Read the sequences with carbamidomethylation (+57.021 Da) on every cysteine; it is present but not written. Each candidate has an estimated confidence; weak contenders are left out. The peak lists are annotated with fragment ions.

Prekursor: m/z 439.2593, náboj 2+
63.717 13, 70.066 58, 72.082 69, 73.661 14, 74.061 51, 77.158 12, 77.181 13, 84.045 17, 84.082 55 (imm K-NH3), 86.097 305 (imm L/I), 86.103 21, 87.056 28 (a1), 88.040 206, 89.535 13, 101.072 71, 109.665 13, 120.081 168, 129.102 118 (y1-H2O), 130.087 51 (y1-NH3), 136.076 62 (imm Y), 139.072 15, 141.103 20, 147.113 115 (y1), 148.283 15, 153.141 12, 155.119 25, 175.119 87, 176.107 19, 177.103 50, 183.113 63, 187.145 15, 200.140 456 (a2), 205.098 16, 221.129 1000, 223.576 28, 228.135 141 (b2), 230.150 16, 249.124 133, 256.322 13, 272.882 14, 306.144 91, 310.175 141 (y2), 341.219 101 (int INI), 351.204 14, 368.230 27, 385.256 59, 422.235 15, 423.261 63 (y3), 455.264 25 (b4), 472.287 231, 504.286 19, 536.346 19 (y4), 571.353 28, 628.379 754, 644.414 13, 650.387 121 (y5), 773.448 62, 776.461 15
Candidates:
1) NINILYK (prob. 0.98)
Modifications: none
Chemical formula: C41H68N10O11
Precursor mass error: -3.3 ppm
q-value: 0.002
Precursor neutral mass: 876.504 Da
Order not shown by the fragments: N1-I2

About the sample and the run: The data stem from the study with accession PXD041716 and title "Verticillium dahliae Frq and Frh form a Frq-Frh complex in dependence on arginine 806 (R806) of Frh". Taxonomy: Verticillium dahliae JR2. Sample conditions: strain: JR2; material: mycelium; medium: simulated xylem medium; time: 2 days; extract: GFP pull-down eluate. Proteins were cut into peptides with trypsin. Instrument for these spectra: Q Exactive HF. Note that fragments of known charge are reported as if singly charged.